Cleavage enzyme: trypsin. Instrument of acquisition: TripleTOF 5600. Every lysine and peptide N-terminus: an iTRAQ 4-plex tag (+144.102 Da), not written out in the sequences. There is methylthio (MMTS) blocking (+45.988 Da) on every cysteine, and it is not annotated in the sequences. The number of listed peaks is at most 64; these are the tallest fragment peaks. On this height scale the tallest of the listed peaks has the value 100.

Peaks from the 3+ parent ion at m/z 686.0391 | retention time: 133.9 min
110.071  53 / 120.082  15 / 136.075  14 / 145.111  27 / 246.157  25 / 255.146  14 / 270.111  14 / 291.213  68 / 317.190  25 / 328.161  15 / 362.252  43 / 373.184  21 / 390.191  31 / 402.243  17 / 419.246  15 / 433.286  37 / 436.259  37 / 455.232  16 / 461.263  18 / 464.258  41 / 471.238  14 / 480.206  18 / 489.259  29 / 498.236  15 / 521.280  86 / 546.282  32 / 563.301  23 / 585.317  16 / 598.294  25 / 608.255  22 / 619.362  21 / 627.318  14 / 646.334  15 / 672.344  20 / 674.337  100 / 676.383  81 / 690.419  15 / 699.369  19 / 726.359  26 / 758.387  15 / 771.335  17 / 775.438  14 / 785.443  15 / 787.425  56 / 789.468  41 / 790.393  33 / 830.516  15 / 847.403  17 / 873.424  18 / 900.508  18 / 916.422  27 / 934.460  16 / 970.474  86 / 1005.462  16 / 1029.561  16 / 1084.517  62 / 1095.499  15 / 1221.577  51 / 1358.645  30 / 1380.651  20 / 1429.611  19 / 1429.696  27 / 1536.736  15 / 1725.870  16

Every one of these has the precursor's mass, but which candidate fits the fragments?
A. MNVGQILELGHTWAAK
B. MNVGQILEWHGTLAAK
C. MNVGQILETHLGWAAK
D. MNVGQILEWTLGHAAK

Choice C, MNVGQILETHLGWAAK. The b and y ions that match come to 11 for A, 10 for B, 13 for C and 10 for D.

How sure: confident
Assignments: immonium H (110.071); y1 (291.213); y2 (362.252); b2 (390.191); y3 (433.286); a3 (461.263); b3 (489.259); b4 (546.282); y4 (619.362); b5 (674.337); y5 (676.383); y13-18(2+) (775.438); b6 (787.425); y6 (789.468); b7 (900.508); b8 (1029.561)